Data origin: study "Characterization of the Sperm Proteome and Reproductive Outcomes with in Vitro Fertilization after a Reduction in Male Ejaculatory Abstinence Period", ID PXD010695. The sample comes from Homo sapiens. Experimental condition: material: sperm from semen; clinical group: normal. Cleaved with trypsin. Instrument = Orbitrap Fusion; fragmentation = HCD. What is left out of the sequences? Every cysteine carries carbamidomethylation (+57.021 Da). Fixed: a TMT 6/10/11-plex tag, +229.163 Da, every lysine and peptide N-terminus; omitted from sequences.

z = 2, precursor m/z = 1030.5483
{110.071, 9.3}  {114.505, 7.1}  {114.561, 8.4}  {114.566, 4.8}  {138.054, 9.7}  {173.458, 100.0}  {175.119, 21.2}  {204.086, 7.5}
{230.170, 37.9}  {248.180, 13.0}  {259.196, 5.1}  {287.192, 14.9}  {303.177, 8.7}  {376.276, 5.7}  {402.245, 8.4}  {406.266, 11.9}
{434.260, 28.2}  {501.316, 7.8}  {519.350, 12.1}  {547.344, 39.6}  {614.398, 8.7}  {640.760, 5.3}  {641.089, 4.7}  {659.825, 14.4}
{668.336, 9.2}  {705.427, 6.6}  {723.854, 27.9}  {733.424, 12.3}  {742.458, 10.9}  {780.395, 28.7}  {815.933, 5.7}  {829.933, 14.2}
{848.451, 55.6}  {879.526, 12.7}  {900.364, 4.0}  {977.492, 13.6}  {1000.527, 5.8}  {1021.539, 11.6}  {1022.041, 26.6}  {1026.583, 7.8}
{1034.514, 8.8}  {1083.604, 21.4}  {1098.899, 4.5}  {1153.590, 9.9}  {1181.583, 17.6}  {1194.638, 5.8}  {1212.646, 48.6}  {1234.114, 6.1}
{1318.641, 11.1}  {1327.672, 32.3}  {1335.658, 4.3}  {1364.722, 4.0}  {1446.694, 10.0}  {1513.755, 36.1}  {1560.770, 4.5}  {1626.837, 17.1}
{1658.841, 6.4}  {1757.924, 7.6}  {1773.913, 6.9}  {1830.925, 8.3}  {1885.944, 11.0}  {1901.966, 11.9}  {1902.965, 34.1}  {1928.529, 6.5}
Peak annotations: y1 +R 175.12, y2 +Q 303.18, y3 +V 402.25, y4 +V 501.32, y5 +L 614.40, y6 +Q 742.46, y8 +FH 1026.58, y9 +G 1083.60, y10 +E 1212.65, y11 +D 1327.67, y12 +W 1513.76, y13 +L 1626.84, y14 +F 1773.91, b1 +G 287.19, b2 +F 434.26, b3 +L 547.34, b4 +W 733.42, b5 +D 848.45, b6 +E 977.49, b7 +G 1034.51, b8 +F 1181.58, b9 +H 1318.64, b9 2+ 659.83, b10 +Q 1446.69, b10 2+ 723.85, b11 2+ +L 780.40, b12 +V 1658.84, b12 2+ 829.93, b13 +V 1757.92, y10-H2O 1194.64, a1 259.20, a2 406.27, a3 519.35, a4 705.43, a8 1153.59, p-H2O 2+ 1021.54, p-NH3 2+ 1022.04, imm. H 110.07, whole tag 230.17
Peptide candidates:
#1 GFLWDEGFHQLVVQR (99%)
Modified residues: only the fixed ones | Mass error: -1.1 ppm | Bonds covered: 14 of 14 | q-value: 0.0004 | Species: Homo sapiens | Observed mass: 2059.082 Da | Residues whose order the peaks leave open: none